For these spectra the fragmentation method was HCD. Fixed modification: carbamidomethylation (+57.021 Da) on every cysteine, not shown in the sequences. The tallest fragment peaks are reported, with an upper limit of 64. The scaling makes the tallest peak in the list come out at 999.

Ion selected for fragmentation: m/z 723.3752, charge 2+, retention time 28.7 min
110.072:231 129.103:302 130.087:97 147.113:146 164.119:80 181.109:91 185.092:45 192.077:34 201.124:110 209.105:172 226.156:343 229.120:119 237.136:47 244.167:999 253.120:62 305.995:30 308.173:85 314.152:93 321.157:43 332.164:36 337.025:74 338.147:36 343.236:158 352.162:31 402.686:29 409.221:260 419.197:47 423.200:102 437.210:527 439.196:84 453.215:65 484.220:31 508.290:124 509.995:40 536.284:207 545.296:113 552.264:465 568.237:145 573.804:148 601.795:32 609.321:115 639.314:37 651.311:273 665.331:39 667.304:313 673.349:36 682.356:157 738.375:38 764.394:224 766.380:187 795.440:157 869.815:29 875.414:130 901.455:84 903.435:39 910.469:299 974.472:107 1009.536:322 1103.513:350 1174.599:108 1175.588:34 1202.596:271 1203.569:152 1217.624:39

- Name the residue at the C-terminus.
  Lysine [K].

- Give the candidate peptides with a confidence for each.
  VEAHVDIHSDVPK, 99%

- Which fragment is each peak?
  110.072 [Imm-H]; 129.103 [y1-H2O]; 130.087 [y1-NH3]; 147.113 [y1]; 181.109 [internal-AH-CO]; 201.124 [a2]; 209.105 [internal-AH]; 226.156 [y2-H2O]; 229.120 [b2]; 237.136 [internal-HV]; 244.167 [y2]; 308.173 [internal-AHV]; 338.147 [internal-EAH]; 343.236 [y3]; 352.162 [internal-HVD]; 423.200 [internal-AHVD]; 439.196 [internal-HSDV]; 508.290 [a5]; 536.284 [b5]; 545.296 [y5]; 552.264 [b10++]; 573.804 [y10++]; 601.795 [b11++]; 609.321 [y11++]; 651.311 [b6]; 665.331 [y6-NH3]; 682.356 [y6]; 764.394 [b7]; 795.440 [y7]; 901.455 [b8]; 910.469 [y8]; 1009.536 [y9]; 1103.513 [b10]; 1174.599 [a11]; 1202.596 [b11]; 1217.624 [y11]

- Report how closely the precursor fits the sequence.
  From the calculated m/z, 723.3728, an error of +3.3 ppm follows.

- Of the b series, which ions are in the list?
  b2, b5, b6, b7, b8, b10 and b11.